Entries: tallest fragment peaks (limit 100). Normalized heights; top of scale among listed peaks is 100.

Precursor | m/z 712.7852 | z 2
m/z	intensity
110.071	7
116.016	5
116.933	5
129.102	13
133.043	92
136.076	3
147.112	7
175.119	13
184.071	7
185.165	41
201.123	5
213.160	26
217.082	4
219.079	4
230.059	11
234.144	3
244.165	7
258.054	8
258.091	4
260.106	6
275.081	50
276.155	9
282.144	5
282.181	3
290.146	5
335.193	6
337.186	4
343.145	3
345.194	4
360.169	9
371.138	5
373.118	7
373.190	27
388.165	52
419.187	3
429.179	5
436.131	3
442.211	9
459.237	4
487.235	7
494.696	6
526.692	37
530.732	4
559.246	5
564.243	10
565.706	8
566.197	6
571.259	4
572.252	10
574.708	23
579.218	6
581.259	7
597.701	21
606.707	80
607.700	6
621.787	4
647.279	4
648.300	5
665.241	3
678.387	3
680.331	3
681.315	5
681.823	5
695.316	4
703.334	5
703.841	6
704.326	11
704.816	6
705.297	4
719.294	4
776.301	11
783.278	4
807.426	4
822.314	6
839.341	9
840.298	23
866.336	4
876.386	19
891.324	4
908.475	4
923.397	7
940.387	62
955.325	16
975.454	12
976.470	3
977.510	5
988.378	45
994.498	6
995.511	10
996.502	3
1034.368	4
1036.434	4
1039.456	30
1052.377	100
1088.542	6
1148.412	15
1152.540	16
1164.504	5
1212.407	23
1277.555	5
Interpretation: LVC(cam)PDGGM(ox)C(cam)EDR
Conf.: confident
Other contenders: none
Chemical formula: C54H89N17O22S3
Calculated monoisotopic mass: 1423.5530 Da
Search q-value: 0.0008
Observed mass: 1423.556 Da
Termini: one end was not made by the enzyme
Fragment annotation:
133.043,imm. C(cam)
175.119,y1
185.165,a2
213.160,b2
290.146,y2
345.194,a3
373.118,internal-C(cam)PD
373.190,b3
419.187,y3
494.696,y9-CH4SO++
526.692,y9++
574.708,y10-CH4SO++
579.218,y4
597.701,y10-H2O++
606.707,y10++
776.301,y7-CH4SO
783.278,y6
840.298,y7
891.324,y8-CH4SO
955.325,y8
988.378,y9-CH4SO
1034.368,y9-H2O
1052.377,y9
1148.412,y10-CH4SO
1212.407,y10

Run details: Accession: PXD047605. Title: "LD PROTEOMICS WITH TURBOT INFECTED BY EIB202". The sample derives from Scophthalmus maximus. Recorded for this sample: material: liver lipid droplets; time: 48 hours post-injection; treatment: PBS injection (control). The digest was prepared with trypsin. Acquisition details: instrument Q Exactive HF, fragmentation HCD.